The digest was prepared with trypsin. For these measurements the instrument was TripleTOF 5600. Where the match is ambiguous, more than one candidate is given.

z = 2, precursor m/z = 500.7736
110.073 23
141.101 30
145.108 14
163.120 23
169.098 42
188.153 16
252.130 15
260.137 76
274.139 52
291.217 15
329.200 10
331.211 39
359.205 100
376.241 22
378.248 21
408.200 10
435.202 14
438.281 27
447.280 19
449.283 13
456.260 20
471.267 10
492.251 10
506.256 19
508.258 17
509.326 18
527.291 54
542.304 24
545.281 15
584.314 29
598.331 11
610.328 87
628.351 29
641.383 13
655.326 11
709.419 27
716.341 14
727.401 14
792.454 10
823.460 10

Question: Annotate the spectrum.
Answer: y3 +PAS 274.139; b1 +[+144.1021]-D 260.137; b2 +V 359.205; b3 +P 456.260; b4 +A 527.291; b5 +T 628.351; b6 +V 727.401; b5-H2O 610.328; a2 331.211; internal-PA-CO 141.101; internal-PA 169.098; whole tag 145.108

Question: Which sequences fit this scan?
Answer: [+144.1021]-DVPATVPAS
Estimated confidence: 99%

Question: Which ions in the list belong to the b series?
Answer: b1, b2, b3, b4, b5 and b6.

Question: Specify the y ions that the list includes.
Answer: y3.

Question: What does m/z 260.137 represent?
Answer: m/z 260.137 is due to b1, that is, the first residue (D), charge 1+.